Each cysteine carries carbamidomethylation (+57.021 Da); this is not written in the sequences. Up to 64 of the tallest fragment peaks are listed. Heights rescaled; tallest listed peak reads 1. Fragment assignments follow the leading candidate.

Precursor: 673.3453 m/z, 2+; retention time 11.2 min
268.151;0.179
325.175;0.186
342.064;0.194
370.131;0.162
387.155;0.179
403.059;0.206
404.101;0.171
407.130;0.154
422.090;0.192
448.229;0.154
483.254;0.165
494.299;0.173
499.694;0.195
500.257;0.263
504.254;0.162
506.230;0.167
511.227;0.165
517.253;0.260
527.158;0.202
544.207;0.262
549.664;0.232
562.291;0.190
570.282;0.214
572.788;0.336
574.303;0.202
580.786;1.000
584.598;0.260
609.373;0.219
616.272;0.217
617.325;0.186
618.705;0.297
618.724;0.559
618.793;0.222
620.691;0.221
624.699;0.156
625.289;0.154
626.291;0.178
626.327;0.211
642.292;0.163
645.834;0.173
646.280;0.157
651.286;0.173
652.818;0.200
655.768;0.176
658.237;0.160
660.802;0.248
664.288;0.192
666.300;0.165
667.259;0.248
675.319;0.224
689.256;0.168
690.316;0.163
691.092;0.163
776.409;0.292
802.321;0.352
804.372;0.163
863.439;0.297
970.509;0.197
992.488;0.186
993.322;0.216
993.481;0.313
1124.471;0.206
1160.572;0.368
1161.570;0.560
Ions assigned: y8 = 776.409 | y9 +S = 863.439 | y10 +E = 992.488 | y12 +PA = 1160.572 | y12++ = 580.786 | b5 = 483.254 | b6 +S = 570.282
Putative IDs:
#1 GKPAESSAVAATEK [moderate, 65%]
Measured neutral mass: 1344.676 Da

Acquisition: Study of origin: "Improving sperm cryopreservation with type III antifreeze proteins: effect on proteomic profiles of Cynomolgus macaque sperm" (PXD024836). Recorded for this sample: organism: Macaca fascicularis; material: sperm. Digestion of the proteins employed trypsin. Measured on timsTOF Pro.